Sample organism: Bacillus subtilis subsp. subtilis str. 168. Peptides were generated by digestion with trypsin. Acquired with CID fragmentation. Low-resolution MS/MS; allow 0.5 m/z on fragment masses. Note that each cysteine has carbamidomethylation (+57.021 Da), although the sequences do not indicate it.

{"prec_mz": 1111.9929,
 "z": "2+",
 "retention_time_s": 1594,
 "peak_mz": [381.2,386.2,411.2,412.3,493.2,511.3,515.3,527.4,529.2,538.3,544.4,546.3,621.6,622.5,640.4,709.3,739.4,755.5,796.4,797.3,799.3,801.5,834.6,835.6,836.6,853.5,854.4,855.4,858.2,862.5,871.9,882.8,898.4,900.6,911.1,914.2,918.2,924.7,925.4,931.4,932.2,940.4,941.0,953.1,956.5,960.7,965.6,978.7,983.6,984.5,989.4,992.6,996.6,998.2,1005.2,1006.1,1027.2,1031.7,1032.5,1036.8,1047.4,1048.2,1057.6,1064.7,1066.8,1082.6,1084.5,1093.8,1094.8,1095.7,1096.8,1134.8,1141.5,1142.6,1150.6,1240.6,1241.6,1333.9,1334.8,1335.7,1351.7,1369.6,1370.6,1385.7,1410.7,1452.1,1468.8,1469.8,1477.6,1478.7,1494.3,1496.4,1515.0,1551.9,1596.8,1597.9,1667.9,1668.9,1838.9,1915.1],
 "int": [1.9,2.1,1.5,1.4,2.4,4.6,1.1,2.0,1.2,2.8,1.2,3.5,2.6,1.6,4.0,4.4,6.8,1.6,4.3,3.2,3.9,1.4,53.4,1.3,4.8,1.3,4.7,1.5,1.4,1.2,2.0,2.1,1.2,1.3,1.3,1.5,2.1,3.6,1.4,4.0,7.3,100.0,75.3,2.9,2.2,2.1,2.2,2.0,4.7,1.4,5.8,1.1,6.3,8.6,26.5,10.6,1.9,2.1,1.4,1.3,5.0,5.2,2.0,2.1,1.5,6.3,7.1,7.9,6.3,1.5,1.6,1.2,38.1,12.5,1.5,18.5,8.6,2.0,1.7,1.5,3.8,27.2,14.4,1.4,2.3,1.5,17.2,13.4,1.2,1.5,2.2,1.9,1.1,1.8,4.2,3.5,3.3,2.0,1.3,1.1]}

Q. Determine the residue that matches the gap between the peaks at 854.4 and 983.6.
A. The gap amounts to 129.2; the matching residue is glutamate (E) at residue mass 129.0.

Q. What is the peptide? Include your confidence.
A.
- EVDPDAKVEVGCQSYCGPGR [99%]

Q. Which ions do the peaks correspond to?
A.
m/z 386.2: y4
m/z 538.3: b5-18
m/z 546.3: y5
m/z 709.3: y6
m/z 796.4: y7
m/z 834.6: y15^2
m/z 836.6: b8-18
m/z 854.4: b8
m/z 855.4: b8 M+1
m/z 940.4: y17^2
m/z 965.6: b9-18
m/z 983.6: b9
m/z 984.5: b9 M+1
m/z 998.2: y18^2
m/z 1064.7: b10-18
m/z 1082.6: b10
m/z 1084.5: y9
m/z 1141.5: y10
m/z 1142.6: y10 M+1
m/z 1240.6: y11
m/z 1241.6: y11 M+1
m/z 1351.7: y12-18
m/z 1369.6: y12
m/z 1370.6: y12 M+1
m/z 1410.7: b13-17
m/z 1468.8: y13
m/z 1469.8: y13 M+1
m/z 1596.8: y14
m/z 1597.9: y14 M+1
m/z 1667.9: y15
m/z 1668.9: y15 M+1